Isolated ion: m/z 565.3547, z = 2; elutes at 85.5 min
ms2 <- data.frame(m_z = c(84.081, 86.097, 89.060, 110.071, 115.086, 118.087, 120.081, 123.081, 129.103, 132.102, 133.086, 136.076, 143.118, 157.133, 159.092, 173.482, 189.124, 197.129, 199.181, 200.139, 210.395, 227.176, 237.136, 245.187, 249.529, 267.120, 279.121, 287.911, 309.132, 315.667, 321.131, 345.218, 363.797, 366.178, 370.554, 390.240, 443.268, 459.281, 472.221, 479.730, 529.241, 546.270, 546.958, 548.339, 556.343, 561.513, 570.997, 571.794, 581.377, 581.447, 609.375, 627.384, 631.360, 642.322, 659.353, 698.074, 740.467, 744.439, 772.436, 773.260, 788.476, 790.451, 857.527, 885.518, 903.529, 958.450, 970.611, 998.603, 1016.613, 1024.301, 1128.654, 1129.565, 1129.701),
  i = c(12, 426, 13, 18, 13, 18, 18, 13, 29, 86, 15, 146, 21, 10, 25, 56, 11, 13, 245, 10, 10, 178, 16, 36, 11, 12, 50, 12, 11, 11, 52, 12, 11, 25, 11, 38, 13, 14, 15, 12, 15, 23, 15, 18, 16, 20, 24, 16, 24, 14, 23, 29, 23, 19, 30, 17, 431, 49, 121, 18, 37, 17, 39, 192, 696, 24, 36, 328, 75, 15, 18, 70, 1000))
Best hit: LLYPREILI (99%)
Mods: none
Molecular formula: C55H92N12O13
Monoisotopic mass: 1128.6907 Da
Mass error: +3.7 ppm
Share of listed intensity explained: 80%
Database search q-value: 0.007
Protein: WD repeat-containing protein 11 (WDR11, Q9BZH6)
Position in protein: 262-270
Species: Homo sapiens
Observed mass: 1128.695 Da
Order not fixed by the main ion series: P4-E6
Interpreted peaks: parent = 1129.70 | y(7) = 903.53 | y(6) = 740.47 | immonium L/I = 86.10 | b(8) = 998.60 | a(2) = 199.18 | b(7) = 885.52 | b(2) = 227.18 | immonium Y = 136.08 | b(6) = 772.44 | y(1) = 132.10 | y(8) = 1016.61 | a(6) = 744.44 | a(7) = 857.53 | b(3) = 390.24 | y(2) = 245.19 | a(8) = 970.61 | YPRE internal = 546.27 | PREIL internal = 609.38 | parent-H2O++ = 556.34 | b(7)++ = 443.27

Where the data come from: This sample is of Homo sapiens origin. Sample details: run type: fraction series; strain: SK-N-MC expressing HLA-A*02:01; material: cells; health: Ewing sarcoma; treatment: untreated; extract: HLA class I peptides (bb7.2 immunoprecipitation); fraction: 6. Peptides analyzed as is, no protease digest. The data come from Orbitrap Fusion.